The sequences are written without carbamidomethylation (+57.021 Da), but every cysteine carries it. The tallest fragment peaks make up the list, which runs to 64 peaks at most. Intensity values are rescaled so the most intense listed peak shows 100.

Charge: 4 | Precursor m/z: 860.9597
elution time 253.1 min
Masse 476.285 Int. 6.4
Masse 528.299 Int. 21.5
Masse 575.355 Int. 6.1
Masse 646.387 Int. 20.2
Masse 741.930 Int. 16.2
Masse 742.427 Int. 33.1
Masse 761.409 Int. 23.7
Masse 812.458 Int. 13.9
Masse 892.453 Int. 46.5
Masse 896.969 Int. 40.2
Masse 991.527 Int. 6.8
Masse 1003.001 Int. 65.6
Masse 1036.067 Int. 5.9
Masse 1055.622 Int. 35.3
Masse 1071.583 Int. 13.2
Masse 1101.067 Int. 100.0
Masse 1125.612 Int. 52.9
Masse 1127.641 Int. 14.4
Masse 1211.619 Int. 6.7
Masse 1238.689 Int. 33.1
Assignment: KVVSTLADIEALPVPDPQKDLGYVMDAVSTIR [0.90]
PTMs: none; Elemental formula: C153H254N38O49S; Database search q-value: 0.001; Source protein: Uroporphyrinogen decarboxylase (hemE, A0A1X1A6Z5); Taxon: Pseudomonas putida; Order not shown by the fragments: K1-A11, P13-V14, P15-D16, P17-L21, G22-Y23, S29-R32
Ion assignments:
Masse 476.285 Int. 6.4 y(4)
Masse 528.299 Int. 21.5 ?
Masse 575.355 Int. 6.1 y(5)
Masse 646.387 Int. 20.2 y(6)
Masse 741.930 Int. 16.2 ?
Masse 742.427 Int. 33.1 ?
Masse 761.409 Int. 23.7 y(7)
Masse 812.458 Int. 13.9 ?
Masse 892.453 Int. 46.5 y(8)
Masse 896.969 Int. 40.2 y(16)++
Masse 991.527 Int. 6.8 y(9)
Masse 1003.001 Int. 65.6 y(18)++
Masse 1036.067 Int. 5.9 ?
Masse 1055.622 Int. 35.3 ?
Masse 1071.583 Int. 13.2 ?
Masse 1101.067 Int. 100.0 y(20)++
Masse 1125.612 Int. 52.9 ?
Masse 1127.641 Int. 14.4 b(11)
Masse 1211.619 Int. 6.7 y(11)
Masse 1238.689 Int. 33.1 ?

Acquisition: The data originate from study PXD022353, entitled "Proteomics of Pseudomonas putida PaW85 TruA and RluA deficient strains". Sample from Pseudomonas putida KT2440. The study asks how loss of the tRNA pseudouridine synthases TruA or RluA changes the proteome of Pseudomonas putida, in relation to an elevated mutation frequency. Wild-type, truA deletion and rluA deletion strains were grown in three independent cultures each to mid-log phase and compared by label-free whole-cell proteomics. The sample: strain: PaW85 (KT2440 isogenic); material: whole cells; genotype: rluA deletion; medium: M9 glucose + casamino acids; time: mid-log phase. Peptides were produced with trypsin as the protease. MS/MS acquired on LTQ Orbitrap XL.